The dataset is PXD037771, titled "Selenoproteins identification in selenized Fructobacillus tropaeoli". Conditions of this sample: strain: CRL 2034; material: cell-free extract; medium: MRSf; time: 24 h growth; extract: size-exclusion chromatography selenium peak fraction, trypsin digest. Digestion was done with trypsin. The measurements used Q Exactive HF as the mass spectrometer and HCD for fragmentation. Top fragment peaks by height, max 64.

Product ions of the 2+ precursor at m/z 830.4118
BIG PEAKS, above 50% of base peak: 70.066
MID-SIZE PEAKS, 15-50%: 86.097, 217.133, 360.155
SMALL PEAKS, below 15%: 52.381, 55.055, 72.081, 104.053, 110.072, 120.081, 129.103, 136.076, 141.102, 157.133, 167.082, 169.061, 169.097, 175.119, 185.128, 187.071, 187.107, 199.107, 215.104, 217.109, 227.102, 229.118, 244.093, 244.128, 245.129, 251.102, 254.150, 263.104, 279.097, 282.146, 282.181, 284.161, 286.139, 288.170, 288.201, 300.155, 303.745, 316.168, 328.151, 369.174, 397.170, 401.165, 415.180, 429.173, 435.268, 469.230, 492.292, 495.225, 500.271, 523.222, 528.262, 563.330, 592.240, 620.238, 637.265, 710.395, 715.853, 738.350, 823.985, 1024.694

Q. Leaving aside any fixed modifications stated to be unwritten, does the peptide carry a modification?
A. No, there is none to report.

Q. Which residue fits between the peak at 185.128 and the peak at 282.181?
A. Difference 97.053, in line with proline (P) (residue mass 97.053).

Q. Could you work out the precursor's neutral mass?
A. The m/z less the proton mass (1.00728), all multiplied by 2, is 1658.809 Da.

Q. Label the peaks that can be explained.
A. y1 175.12, y2 288.20, y3 435.27, y4 492.29, y5 563.33, y6 710.40, y12^2 738.35, b2 185.13, b3 282.18, a2 157.13, internal AP-28 141.10, internal AP 169.10, internal PF-28 217.13, internal NE 244.09, internal PF 245.13, internal DY-28 251.10, internal FD 263.10, internal DY 279.10, internal APF 316.17, internal PFD 360.16, internal PFDY 523.22, internal PFDYN 637.27, immonium P 70.07, immonium L/I 86.10, immonium F 120.08, immonium Y 136.08

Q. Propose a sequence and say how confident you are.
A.
#1 LAPFDYNEFAGFLR [secure]

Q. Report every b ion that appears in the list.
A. b2 and b3.

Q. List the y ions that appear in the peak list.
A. y1, y2, y3, y4, y5, y6 and y12.

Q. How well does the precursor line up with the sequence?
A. m/z (calc) = 830.4119; error = -0.1 ppm.

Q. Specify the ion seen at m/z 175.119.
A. m/z 175.119 represents y1, namely the last residue (R), charge 1+.